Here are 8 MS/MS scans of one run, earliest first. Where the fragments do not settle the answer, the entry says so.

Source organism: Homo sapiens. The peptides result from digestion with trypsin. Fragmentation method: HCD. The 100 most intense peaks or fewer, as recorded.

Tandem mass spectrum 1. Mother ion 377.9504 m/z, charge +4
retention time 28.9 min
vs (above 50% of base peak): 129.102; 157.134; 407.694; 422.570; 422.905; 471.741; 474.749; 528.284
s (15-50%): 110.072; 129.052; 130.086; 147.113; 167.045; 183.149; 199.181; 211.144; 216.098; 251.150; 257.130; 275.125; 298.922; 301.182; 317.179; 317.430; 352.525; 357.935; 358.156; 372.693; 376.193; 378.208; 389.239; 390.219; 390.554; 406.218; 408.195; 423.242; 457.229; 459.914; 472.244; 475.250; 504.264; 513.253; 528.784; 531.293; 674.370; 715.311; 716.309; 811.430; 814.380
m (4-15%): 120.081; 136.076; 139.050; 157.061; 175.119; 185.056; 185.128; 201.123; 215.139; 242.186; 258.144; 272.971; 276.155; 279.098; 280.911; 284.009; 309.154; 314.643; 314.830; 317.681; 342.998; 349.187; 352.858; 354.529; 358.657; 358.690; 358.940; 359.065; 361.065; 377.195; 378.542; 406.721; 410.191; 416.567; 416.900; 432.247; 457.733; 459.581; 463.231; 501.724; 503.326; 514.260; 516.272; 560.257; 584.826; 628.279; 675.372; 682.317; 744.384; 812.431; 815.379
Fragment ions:
y11(3+) 422.570
y8(2+) 471.741
y11(3+) 13C 422.905
y7(2+) 407.694
y9(2+) 528.284
Imm-H 110.072
y3 376.193
y6(2+) 358.156
y10(3+) 390.219
y11(4+) 317.179
y6 715.311
y7 814.380
y11(3+) 13C2 423.242
y9(3+) 352.525
y4 513.253
y4(2+) 257.130
y8(2+) 13C 472.244
y7(2+) 13C 408.195
y9(2+) 13C 528.784
y11(4+) 13C 317.430
y10(3+) 13C 390.554
a2 216.098
y6 13C 716.309
y1 175.119
y7 13C 815.379
y5 628.279
y10(2+) 584.826
y8-NH3(2+) 463.231
y8(3+) 314.830
y5(2+) 314.643
y9(3+) 13C 352.858
y6(2+) 13C 358.657
y3 13C 377.195
y11(4+) 13C2 317.681
y4 13C 514.260
Likeliest peptide: NEPIIKVSDHSNR - 0.99

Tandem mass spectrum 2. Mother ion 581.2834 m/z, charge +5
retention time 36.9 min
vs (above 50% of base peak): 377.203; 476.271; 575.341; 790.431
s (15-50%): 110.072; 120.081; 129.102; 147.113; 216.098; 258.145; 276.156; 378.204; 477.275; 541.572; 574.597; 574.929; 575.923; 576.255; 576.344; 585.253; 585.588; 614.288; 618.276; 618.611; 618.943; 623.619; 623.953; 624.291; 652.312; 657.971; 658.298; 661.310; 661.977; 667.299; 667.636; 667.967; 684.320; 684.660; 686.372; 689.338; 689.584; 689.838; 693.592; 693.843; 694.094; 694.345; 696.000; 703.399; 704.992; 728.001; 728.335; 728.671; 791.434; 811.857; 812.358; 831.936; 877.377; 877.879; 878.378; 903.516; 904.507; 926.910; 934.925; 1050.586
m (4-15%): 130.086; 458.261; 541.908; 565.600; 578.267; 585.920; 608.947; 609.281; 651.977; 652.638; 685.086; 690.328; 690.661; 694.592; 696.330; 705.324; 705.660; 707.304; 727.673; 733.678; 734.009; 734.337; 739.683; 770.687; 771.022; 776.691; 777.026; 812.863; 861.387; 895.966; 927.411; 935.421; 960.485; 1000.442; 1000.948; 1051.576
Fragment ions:
y4 476.271
y3 377.203
y5 575.341
y7 790.431
b17(3+) 667.299
b15(2+) 877.377
y7 13C 791.434
b17(3+) 13C 667.636
Imm-F 120.081
b15(3+) 585.253
b16(3+) 618.276
y6 703.399
y1 147.113
Imm-H 110.072
y8 903.516
y4 13C 477.275
b16(3+) 13C 618.611
y6-NH3 686.372
y9 1050.586
y2 276.156
y5 13C 576.344
y2-H2O 258.145
b15(3+) 13C 585.588
b15(2+) 13C 877.879
b18(3+) 704.992
b17(3+) 13C2 667.967
b15(2+) 13C2 878.378
y14-NH3(2+) 831.936
b16(2+) 926.910
y1-H2O 129.102
y3 13C 378.204
internal SQ 216.098
b16(3+) 13C2 618.943
b18(3+) 13C 705.324
b15(3+) 13C2 585.920
b16(2+) 13C 927.411
y1-NH3 130.086
b20(3+) 776.691
y15-NH3(2+) 895.966
y4-H2O 458.261
b18(3+) 13C2 705.660
y16-NH3(2+) 960.485
b20(3+) 13C 777.026
internal PSHQGA 578.267
b17(2+) 1000.442
b17(2+) 13C 1000.948
Likeliest peptide: MPSHQGAEQQ[+0.9840]QQQHHVFISQVVTEK - 0.20 / MPSHQGAEQ[+0.9840]QQQQHHVFISQVVTEK - 0.20 / MPSHQGAEQQQ[+0.9840]QQHHVFISQVVTEK - 0.20 / MPSHQGAEQQQQ[+0.9840]QHHVFISQVVTEK - 0.20
Positional isomers that this scan does not fully resolve.

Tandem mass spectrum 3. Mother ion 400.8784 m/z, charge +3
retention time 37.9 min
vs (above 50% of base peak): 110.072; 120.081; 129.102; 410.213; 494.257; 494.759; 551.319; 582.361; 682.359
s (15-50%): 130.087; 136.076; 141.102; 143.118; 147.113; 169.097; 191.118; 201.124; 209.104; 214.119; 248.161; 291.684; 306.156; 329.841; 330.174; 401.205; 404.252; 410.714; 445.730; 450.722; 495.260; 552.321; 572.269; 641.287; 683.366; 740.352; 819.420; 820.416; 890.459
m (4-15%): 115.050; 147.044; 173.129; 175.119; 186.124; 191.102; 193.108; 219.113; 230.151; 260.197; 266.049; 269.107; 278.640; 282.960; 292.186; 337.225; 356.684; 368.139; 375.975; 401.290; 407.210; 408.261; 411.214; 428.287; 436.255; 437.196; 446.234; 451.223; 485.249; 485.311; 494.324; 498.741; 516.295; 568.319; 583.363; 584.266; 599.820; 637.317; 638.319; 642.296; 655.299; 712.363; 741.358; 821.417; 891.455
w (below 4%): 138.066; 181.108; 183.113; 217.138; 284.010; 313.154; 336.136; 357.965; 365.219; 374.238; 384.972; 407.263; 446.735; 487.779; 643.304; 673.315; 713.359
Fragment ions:
y7(2+) 410.213
y9(2+) 494.257
y1-H2O 129.102
Imm-F 120.081
Imm-H 110.072
y6 682.359
y5 551.319
y9(2+) 13C 494.759
y1 147.113
y2 248.161
y7(2+) 13C 410.714
internal VT 201.124
y7 819.420
internal PAH 306.156
internal PA-CO 141.102
y1-NH3 130.087
y9(3+) 329.841
y8 890.459
internal PA 169.097
internal PAHMFG 641.287
y6 13C 683.366
y8(2+) 445.730
y4 404.252
internal AH 209.104
b3 214.119
y9(2+) 13C2 495.260
y7 13C 820.416
y5 13C 552.321
y9(3+) 13C 330.174
internal PAHM 437.196
internal HM 269.107
y7(2+) 13C2 411.214
internal VT-CO 173.129
a3 186.124
y2-H2O 230.151
b2 115.050
internal PAHMF 584.266
y8(2+) 13C 446.234
y8 13C 891.455
internal PAHMFG 13C 642.296
y9-H2O(2+) 485.249
y7 13C2 821.417
internal VT-H2O 183.113
internal AH-CO 181.108
internal PAHMFG 13C2 643.304
y8(2+) 13C2 446.735
internal MFG 336.136
Likeliest peptide: GGVPAHMFGVTK - 0.99

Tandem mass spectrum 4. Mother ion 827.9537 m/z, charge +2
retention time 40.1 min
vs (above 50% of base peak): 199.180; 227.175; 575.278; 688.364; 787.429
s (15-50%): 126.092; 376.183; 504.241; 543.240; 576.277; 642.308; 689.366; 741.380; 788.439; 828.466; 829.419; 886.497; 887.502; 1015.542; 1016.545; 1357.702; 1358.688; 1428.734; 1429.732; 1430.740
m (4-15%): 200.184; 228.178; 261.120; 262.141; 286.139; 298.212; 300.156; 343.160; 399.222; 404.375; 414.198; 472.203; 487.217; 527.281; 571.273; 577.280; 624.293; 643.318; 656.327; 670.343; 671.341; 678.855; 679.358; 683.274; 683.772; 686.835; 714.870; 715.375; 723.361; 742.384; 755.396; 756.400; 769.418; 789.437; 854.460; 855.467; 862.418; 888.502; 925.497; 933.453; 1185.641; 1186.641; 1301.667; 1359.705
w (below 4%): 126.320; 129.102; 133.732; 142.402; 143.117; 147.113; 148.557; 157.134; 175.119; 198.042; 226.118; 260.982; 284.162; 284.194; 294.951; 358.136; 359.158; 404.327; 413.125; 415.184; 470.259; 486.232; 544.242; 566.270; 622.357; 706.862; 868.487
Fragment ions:
y5 575.278
a2 199.180
y7 787.429
y6 688.364
b2 227.175
y8 886.497
y13 1428.734
y9 1015.542
y13 13C 1429.732
y9 13C 1016.545
y5 13C 576.277
y4 504.241
y7 13C 788.439
y8 13C 887.502
y12 1357.702
y6 13C 689.366
Imm-K(ac)-NH3 126.092
y3 376.183
y13 13C2 1430.740
internal AGDK[+42.0106] 414.198
y10 1185.641
a2 13C 200.184
y13(2+) 714.870
y7 13C2 789.437
y4-NH3 487.217
internal GDK[+42.0106] 343.160
internal GDK[+42.0106]E 472.203
y10 13C 1186.641
b2 13C 228.178
y8 13C2 888.502
b3 298.212
internal K[+42.0106]EV 399.222
internal DK[+42.0106] 286.139
internal K[+42.0106]E 300.156
b7 769.418
y13(2+) 13C 715.375
y5 13C2 577.280
y2 262.141
internal DK[+42.0106]E 415.184
b5 470.259
b8 868.487
y4-H2O 486.232
y3-NH3 359.158
b6-H2O 622.357
y1 147.113
y1-H2O 129.102
internal VIA 284.194
internal QND 358.136
Imm-K(ac) 143.117
Likeliest peptide: IIAGDK[+42.0106]EVVIAQNDK - 0.99

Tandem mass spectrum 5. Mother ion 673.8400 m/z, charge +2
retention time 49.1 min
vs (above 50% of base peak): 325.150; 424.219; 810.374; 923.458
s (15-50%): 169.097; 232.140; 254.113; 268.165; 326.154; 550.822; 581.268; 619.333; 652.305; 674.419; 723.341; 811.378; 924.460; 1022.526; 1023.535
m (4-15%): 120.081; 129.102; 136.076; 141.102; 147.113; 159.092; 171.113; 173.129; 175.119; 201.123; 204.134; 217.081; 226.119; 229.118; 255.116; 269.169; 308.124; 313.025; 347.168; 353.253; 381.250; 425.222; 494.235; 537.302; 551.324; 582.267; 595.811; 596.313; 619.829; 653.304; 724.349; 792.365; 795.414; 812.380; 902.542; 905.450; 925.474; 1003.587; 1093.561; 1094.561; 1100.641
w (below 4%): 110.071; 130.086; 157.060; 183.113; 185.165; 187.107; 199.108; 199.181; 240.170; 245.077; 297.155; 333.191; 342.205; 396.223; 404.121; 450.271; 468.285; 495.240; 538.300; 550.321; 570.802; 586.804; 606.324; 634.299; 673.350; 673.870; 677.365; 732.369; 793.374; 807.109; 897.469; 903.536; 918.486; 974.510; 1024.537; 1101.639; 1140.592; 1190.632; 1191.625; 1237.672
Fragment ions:
y9 923.458
y8 810.374
b3 325.150
b4 424.219
internal PAV 268.165
b2 254.113
y9 13C 924.460
y10 1022.526
y2 232.140
y6 652.305
y7 723.341
internal PA 169.097
y8 13C 811.378
y5 581.268
y10 13C 1023.535
b3 13C 326.154
b4 13C 425.222
y7 13C 724.349
b5 537.302
internal PA-CO 141.102
Imm-F 120.081
y6 13C 653.304
internal PAVL 381.250
y12(2+) 595.811
y1 175.119
y4 494.235
y11 1093.561
y8 13C2 812.380
y9-H2O 905.450
internal LS 201.123
a2 226.119
b3-NH3 308.124
y5 13C 582.267
internal AV 171.113
internal PAV 13C 269.169
internal LS-CO 173.129
y3 347.168
b2 13C 255.116
y8-H2O 792.365
y12(2+) 13C 596.313
y11 13C 1094.561
b6-H2O 606.324
b7-H2O 677.365
a3 297.155
y10 13C2 1024.537
a4 396.223
b1 157.060
internal PAVLS 468.285
y6-H2O 634.299
y4 13C 495.240
y12-H2O(2+) 586.804
internal LS-H2O 183.113
y8-H2O 13C 793.374
Likeliest peptide: [+42.0106]-NPAVLSAASFDGR - 0.99

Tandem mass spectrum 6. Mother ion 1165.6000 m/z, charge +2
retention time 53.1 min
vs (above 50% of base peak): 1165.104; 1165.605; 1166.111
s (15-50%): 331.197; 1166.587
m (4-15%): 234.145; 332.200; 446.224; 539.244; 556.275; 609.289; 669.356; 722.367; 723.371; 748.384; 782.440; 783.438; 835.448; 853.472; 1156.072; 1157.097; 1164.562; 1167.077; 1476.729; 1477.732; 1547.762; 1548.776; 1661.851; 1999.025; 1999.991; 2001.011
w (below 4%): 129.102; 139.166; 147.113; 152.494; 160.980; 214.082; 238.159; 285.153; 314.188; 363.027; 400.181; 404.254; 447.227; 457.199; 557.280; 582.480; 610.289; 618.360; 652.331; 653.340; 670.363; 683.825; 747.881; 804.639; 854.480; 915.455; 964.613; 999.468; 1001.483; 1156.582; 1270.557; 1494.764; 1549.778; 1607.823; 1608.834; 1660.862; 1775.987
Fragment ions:
y3 331.197
b20 1999.991
y6 722.367
y5 609.289
y4 446.224
y14 1476.729
y15 13C 1548.776
y15 1547.762
y3 13C 332.200
y14 13C 1477.732
b20 13C 2001.011
y2 234.145
y16 13C 1661.851
y7 835.448
y6 13C 723.371
b6-H2O 539.244
b7-H2O 652.331
y16 1660.862
y15 13C2 1549.778
b7-H2O 13C 653.340
y1-H2O 129.102
y5 13C 610.289
y1 147.113
internal GNI 285.153
y4 13C 447.227
Likeliest peptide: [+42.0106]-GDVSGVLIAGGENGNIILYDPSK - 0.90

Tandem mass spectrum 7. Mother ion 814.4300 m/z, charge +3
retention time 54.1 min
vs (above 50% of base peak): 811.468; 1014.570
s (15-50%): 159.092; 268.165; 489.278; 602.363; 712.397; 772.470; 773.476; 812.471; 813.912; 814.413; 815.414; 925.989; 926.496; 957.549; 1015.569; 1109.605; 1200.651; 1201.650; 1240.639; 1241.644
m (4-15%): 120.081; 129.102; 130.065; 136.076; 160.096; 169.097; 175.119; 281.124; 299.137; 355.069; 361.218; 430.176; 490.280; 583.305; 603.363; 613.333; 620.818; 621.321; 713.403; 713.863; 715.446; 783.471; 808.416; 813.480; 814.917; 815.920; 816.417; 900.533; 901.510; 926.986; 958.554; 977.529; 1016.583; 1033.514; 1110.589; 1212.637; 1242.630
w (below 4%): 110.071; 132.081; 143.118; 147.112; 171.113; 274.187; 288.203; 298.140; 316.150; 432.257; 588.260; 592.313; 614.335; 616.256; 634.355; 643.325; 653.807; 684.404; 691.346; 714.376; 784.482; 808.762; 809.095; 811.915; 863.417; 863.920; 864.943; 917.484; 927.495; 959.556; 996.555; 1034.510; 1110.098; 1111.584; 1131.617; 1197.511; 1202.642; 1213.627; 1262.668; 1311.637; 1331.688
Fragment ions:
b7 811.468
y11 1014.570
Imm-W 159.092
y5 489.278
y11 13C 1015.569
y8 772.470
b7 13C 812.471
b11 1240.639
b6 712.397
y6 602.363
y12 1200.651
b10 1109.605
y10 957.549
y12 13C 1201.650
y8 13C 773.476
b11 13C 1241.644
a7 783.471
internal PSN 299.137
y3 361.218
y1 175.119
b7 13C2 813.480
y5 13C 490.280
b5 613.333
internal PSN-H2O 281.124
b6 13C 713.403
b2-NH3(2+) 120.081
precursor-NH3(3+) 808.416
y10 13C 958.554
y7 715.446
internal PSNM 430.176
b11(2+) 620.818
a11 1212.637
b12(2+) 713.863
y9 900.533
b11(2+) 13C 621.321
y6 13C 603.363
b9-H2O 977.529
Imm-W 13C 160.096
b16(2+) 863.417
y2 274.187
y11-H2O 996.555
b16(2+) 13C 863.920
y4 432.257
y17(2+) 864.943
b5 13C 614.335
y10 13C2 959.556
internal GL-CO 143.118
y13 1331.688
y12-NH3(2+) 592.313
internal GL 171.113
a6 684.404
y14-H2O(2+) 714.376
internal PSNMW 616.256
Likeliest peptide: VREVEVVPSNMWGGQGLLGASVR with an M+1 precursor - 0.90

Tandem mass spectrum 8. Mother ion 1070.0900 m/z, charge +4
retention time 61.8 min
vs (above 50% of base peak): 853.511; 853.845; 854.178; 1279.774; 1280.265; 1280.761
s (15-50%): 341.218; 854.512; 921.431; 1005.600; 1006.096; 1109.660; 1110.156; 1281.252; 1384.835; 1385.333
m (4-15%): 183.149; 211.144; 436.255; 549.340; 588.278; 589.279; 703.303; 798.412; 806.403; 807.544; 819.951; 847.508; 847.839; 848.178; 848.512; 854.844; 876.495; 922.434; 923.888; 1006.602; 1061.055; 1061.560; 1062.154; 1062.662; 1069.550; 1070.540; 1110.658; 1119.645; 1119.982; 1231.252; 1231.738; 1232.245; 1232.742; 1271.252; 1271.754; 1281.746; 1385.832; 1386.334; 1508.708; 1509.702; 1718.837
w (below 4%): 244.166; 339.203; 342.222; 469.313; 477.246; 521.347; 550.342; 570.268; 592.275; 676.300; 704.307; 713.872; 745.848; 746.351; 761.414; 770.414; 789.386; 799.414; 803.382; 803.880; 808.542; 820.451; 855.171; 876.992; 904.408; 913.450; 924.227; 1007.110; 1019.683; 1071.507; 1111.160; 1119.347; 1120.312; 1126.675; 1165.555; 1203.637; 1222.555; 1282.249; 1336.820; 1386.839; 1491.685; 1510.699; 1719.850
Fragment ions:
y23(2+) 13C 1280.265
y23(3+) 13C 853.845
y23(3+) 13C2 854.178
y23(2+) 13C2 1280.761
y23(3+) 853.511
y23(2+) 1279.774
y23(3+) 13C3 854.512
y23(2+) 13C3 1281.252
y25(2+) 13C 1385.333
y3 341.218
y18(2+) 13C 1006.096
y18(2+) 1005.600
b9 921.431
y25(2+) 1384.835
y25(2+) 13C2 1385.832
internal PFGTGQ 588.278
internal PL-CO 183.149
y25(2+) 13C3 1386.334
y18(2+) 13C2 1006.602
internal PPLQI 549.340
b15 1508.708
internal QPLP 436.255
y22(2+) 1231.252
y7 807.544
b9 13C 922.434
b8 806.403
b15 13C 1509.702
y23-NH3(2+) 1271.252
internal PL 211.144
internal PFGTGQ 13C 589.279
b17 1718.837
y19(2+) 13C 1062.662
y19(2+) 1062.154
y23-NH3(2+) 13C 1271.754
b11 1165.555
b17 13C 1719.850
y7 13C 808.542
y3 13C 342.222
y4 469.313
y18(2+) 13C3 1007.110
b15-NH3 1491.685
y2 244.166
b12 1222.555
internal PPLQI 13C 550.342
b7-NH3 676.300
b15 13C2 1510.699
b8-NH3 789.386
y9 1019.683
internal QPL 339.203
b9-NH3 904.408
Likeliest peptide: LSSSFGNLDPFGTGQPLPPLQIPQQTAQHSIVLPLKKPPK with an M+1 precursor - 0.90